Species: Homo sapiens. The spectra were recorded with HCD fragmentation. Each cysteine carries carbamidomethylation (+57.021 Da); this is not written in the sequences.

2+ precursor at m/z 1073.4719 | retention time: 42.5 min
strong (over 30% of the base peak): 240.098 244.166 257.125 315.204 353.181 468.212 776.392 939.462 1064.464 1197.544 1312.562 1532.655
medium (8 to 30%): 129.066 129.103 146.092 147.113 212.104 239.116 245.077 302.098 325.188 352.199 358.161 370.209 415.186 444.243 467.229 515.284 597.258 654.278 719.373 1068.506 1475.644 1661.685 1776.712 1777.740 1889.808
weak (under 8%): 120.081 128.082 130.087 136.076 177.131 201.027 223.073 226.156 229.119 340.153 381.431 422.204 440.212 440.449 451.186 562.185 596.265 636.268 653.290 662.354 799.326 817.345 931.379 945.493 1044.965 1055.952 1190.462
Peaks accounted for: y1 +K 147.11 | y2 +P 244.17 | y3 +A 315.20 | y4 +E 444.24 | y5 +A 515.28 | y6 +F 662.35 | y7 +G 719.37 | y8 +G 776.39 | y9 +Y 939.46 | y10 +E 1068.51 | y11 +E 1197.54 | y12 +D 1312.56 | y13 +Y 1475.64 | y14 +G 1532.66 | y15 +E 1661.69 | y16 +D 1776.71 | y17 +L 1889.81 | b2 +QQ 257.13 | b3 +L 370.21 | y1-H2O 129.10 | y1-NH3 130.09 | y2-H2O 226.16 | b2-H2O 239.12 | b2-NH3 240.10 | b3-H2O 352.20 | b3-NH3 353.18 | b4-H2O 467.23 | b4-NH3 468.21 | b5-H2O 596.27 | b5-NH3 597.26 | b6-H2O 653.29 | b6-NH3 654.28 | b7-NH3 817.35 | b8-H2O 931.38 | b10-NH3 1190.46 | precursor-H2O++ 1064.46 | LD internal 229.12 | DE internal 245.08 | DEG internal 302.10 | LDE-H2O internal 340.15 | LDE internal 358.16 | LDEG internal 415.19 | F immonium 120.08 | Y immonium 136.08
Proposed sequence: QQLDEGYDEEYGGFAEAPK
Reliability: almost certain
Modifications: none; Chemical formula: C94H132N22O36; Calculated monoisotopic mass: 2144.9175 Da; Protein: Spermatogenesis-associated protein 20 (SPATA20, Q8TB22); Protein's organism: Homo sapiens